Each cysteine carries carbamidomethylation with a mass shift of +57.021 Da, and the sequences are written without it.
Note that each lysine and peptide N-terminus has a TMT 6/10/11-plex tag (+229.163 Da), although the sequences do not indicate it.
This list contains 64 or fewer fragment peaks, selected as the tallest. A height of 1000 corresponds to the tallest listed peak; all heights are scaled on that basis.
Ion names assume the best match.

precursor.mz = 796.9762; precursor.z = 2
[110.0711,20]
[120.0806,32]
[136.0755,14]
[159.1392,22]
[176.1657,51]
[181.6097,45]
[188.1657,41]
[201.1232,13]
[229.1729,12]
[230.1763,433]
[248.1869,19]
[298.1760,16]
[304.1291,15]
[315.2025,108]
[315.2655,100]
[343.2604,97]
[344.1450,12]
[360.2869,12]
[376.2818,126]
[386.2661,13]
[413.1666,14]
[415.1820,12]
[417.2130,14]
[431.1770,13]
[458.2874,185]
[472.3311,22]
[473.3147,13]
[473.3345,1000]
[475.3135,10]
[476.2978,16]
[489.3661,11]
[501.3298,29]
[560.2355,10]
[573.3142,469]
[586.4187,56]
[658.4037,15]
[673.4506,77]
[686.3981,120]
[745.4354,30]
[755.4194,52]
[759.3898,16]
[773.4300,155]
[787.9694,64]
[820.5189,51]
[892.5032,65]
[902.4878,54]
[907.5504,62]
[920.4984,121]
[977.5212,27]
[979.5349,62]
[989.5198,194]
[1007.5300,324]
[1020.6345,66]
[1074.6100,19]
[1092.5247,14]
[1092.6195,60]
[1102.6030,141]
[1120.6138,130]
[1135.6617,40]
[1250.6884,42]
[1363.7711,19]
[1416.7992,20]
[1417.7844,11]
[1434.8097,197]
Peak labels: 376.2818 y1+, 473.3345 y2+, 586.4187 y3+, 673.4506 y4+, 820.5189 y5+, 907.5504 y6+, 1020.6345 y7+, 1135.6617 y8+, 1250.6884 y9+, 343.2604 b1+, 458.2874 b2+, 573.3142 b3+, 686.3981 b4+, 773.4300 b5+, 920.4984 b6+, 1007.5300 b7+, 1120.6138 b8+, 755.4194 b5-H2O+, 902.4878 b6-H2O+, 989.5198 b7-H2O+, 1102.6030 b8-H2O+, 315.2655 a1+, 658.4037 a4+, 745.4354 a5+, 892.5032 a6+, 979.5349 a7+, 1092.6195 a8+, 787.9694 precursor-H2O++, 201.1232 internal LS, 298.1760 internal SIP, 344.1450 internal DDL, 431.1770 internal DDLS, 120.0806 Imm-F
Proposed sequence: IDDLSFSIPK 99%
Mods: only the fixed ones | Molecular formula: C68[13C]8H123N13[15N]2O21 | Monoisotopic mass: 1591.9227 Da | Matched intensity: 76% | Bond coverage: 9 of 9 | From protein: Energy-dependent translational throttle protein EttA (ettA, P0A9W4) | Position in protein: 339-348 | Specificity: one end was not made by the enzyme | Residues whose order the peaks leave open: none

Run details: Organism of origin: Escherichia coli. The sample: strain: DH5-alpha; material: cell lysate digest; medium: LB broth. The digesting enzyme was trypsin. Fragmentation was carried out by HCD, with Orbitrap Fusion as the instrument.